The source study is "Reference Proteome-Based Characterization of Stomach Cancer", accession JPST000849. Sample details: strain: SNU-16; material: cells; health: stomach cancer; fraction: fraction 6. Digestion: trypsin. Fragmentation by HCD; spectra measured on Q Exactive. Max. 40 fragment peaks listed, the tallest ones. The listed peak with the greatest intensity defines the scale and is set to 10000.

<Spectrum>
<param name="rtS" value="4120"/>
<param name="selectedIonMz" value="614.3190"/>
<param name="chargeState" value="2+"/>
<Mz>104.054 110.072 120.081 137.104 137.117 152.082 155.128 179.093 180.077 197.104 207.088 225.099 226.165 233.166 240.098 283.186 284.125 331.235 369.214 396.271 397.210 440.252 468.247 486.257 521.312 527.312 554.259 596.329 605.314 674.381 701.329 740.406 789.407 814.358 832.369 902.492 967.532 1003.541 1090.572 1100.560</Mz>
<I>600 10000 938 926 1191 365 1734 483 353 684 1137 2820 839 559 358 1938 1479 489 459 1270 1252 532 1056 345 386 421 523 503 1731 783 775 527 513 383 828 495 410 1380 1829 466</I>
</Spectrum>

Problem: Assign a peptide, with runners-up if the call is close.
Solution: HSTLDFMLGAK(+8) (prob. 99%)

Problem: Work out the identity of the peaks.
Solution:
- imm. H, 110.07
- b2, 225.10
- y3, 283.19
- y10, 1090.57
- y1, 155.13
- p-H2O²⁺, 605.31
- y9, 1003.54
- y4, 396.27
- y1-H2O, 137.12
- b2-H2O, 207.09
- imm. F, 120.08
- y2, 226.17
- b7, 832.37
- y6, 674.38
- b6, 701.33
- a2, 197.10
- imm. M, 104.05
- b5, 554.26
- y7, 789.41
- y8, 902.49
- y5, 527.31
- b7-H2O, 814.36

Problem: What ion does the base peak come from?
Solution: The ion imm. H accounts for m/z 110.072: the immonium ion of histidine.

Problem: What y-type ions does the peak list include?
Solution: y1, y2, y3, y4, y5, y6, y7, y8, y9 and y10.

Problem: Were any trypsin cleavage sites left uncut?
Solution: None present.

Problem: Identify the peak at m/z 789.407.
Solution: It is y7 at m/z 789.407: the last 7 residues (DFMLGAK), charge 1+.